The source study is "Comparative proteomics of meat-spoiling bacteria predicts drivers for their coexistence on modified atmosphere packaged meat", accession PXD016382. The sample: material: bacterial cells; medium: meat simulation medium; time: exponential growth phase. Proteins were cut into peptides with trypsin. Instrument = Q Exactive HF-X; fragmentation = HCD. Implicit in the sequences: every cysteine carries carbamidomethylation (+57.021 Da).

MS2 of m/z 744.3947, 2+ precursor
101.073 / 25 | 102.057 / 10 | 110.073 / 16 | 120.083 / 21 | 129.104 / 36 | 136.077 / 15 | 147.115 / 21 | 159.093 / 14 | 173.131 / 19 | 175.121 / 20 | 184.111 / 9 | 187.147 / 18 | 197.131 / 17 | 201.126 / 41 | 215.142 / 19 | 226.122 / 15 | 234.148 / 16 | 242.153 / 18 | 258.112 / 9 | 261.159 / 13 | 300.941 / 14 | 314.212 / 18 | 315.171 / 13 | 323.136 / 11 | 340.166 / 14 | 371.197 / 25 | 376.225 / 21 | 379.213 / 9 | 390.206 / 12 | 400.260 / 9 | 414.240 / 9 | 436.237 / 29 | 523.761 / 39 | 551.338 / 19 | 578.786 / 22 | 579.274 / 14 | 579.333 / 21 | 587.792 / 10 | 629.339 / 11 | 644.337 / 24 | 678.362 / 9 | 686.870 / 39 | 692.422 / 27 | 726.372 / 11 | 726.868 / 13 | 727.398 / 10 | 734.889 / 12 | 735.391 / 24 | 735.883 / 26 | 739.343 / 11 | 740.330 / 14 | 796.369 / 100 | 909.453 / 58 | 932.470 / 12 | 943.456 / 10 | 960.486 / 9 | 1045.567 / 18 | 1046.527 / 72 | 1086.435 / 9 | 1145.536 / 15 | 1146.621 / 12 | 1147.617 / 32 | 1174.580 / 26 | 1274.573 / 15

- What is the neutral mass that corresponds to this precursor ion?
  1486.775 Da, obtained as 2 × (m/z − 1.00728).

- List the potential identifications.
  {"SLIQHLGTSDFNR": "confident"}

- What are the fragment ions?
  Q immonium: 101.073
H immonium: 110.073
F immonium: 120.083
a2: 173.131
y1: 175.121
b2: 201.126
IQ internal: 242.153
b3: 314.212
IQH internal: 379.213
y3: 436.237
y9++: 523.761
a5: 551.338
y10-H2O++: 578.786
y10-NH3++: 579.274
b5: 579.333
y10++: 587.792
y11++: 644.337
b6: 692.422
precursor-H2O++: 735.391
precursor-NH3++: 735.883
y6: 739.343
y7: 796.369
y8: 909.453
y10: 1174.580

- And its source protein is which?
  Peptidyl-tRNA hydrolase (pth, A0AAW9JTC1, Carnobacterium maltaromaticum), residues 116 to 128.